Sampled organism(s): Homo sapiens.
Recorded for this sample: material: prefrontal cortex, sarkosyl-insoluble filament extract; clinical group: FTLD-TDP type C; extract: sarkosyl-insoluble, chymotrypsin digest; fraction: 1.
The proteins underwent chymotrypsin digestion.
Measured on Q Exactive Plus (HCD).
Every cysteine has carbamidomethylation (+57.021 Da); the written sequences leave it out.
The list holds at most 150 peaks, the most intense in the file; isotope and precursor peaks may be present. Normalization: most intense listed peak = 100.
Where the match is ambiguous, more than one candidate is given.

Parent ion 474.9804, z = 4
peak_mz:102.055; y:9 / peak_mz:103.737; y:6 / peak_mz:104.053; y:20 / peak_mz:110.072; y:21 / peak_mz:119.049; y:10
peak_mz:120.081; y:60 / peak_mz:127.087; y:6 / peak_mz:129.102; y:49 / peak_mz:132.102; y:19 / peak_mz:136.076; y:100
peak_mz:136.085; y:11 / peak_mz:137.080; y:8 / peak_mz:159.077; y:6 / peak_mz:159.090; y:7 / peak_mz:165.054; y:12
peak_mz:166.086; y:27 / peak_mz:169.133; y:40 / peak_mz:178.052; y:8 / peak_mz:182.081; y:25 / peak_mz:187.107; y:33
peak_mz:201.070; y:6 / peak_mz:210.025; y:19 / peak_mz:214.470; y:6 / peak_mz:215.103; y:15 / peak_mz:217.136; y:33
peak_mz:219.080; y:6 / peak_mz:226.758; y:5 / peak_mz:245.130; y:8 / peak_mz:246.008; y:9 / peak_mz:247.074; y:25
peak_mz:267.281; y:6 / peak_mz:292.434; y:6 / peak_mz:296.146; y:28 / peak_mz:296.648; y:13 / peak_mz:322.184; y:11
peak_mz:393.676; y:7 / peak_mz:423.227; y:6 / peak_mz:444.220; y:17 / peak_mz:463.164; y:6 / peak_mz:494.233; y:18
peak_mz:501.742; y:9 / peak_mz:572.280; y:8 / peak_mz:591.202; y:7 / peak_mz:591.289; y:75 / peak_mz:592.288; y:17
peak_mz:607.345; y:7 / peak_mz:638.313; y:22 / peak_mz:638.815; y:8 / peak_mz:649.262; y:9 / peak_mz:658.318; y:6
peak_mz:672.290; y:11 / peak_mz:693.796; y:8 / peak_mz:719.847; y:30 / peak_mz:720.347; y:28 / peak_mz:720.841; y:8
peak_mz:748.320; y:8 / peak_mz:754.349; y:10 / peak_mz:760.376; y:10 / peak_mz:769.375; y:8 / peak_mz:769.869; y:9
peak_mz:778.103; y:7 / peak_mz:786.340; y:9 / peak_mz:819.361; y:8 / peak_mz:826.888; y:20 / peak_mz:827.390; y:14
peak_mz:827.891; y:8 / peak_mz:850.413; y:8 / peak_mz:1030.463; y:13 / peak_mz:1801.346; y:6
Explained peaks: 104.053 = imm M | 110.072 = imm H | 120.081 = imm F | 136.076 = imm Y | 137.080 = imm Y isotope | 166.086 = y1+ | 187.107 = int(DV-CO) | 215.103 = int(DV) | 217.136 = a2+ | 219.080 = int(MD-CO) | 245.130 = b2+ | 247.074 = int(MD) | 296.146 = y5++ | 296.648 = y5++ isotope | 322.184 = y2+ | 494.233 = y4+ | 572.280 = b9++ | 591.289 = y5+ | 592.288 = y5+ isotope | 638.313 = y10++ | 638.815 = y10++ isotope | 719.847 = y11++ | 720.347 = y11++ isotope | 754.349 = y6+ | 760.376 = y12-H2O++ | 769.375 = y12++ | 826.888 = y13++ | 827.390 = y13++ isotope | 827.891 = y13++ 2nd isotope | 850.413 = y7-NH3+ | 1030.463 = b8+
Match: IMDVYN[+0.9840]RHIYPGDRF (prob. 0.95)
Formula: C86H125N23O24S
Theoretical neutral mass: 1895.8989 Da
Error: -3.3 ppm
Backbone bonds with an ion: 10 of 14
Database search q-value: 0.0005
Precursor neutral mass: 1895.892 Da
Order not fixed by the main ion series: I1-M2, N6-H8, G12-D13